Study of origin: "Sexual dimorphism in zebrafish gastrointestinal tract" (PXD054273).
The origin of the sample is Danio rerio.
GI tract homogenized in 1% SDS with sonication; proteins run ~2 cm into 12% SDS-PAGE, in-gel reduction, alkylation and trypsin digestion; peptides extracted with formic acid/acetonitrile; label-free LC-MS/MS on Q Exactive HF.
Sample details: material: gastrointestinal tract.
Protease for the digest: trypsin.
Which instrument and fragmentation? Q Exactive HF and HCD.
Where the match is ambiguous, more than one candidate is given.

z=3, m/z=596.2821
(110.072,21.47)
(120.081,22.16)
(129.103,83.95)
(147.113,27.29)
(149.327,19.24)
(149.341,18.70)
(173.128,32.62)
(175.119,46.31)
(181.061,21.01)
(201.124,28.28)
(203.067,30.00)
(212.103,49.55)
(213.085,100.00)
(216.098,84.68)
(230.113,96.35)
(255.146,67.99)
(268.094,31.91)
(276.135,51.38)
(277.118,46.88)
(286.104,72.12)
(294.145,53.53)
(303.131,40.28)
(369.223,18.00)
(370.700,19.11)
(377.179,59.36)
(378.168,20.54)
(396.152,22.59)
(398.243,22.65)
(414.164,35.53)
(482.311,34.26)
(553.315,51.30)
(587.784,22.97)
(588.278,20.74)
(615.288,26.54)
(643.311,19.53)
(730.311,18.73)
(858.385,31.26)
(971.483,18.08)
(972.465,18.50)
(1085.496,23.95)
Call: SQSQASLNLQDTHSDR (prob. 99%)
Elemental formula: C70H115N25O30
Monoisotopic mass: 1785.8242 Da
Precursor error: +0.2 ppm
Observed mass: 1785.824 Da
Residues whose order the peaks leave open: S1-Q2, Q4-A5, S6-L7, N8-Q10, T12-H13, S14-D15
Peak assignments: 175.119 (y1 +R); 377.179 (y3 +SD); 615.288 (y5 +TH); 730.311 (y6 +D); 1085.496 (y9 +NLQ); 643.311 (y11++ +SL); 216.098 (b2 +SQ); 303.131 (b3 +S); 286.104 (b3-NH3); 414.164 (b4-NH3); 110.072 (imm H)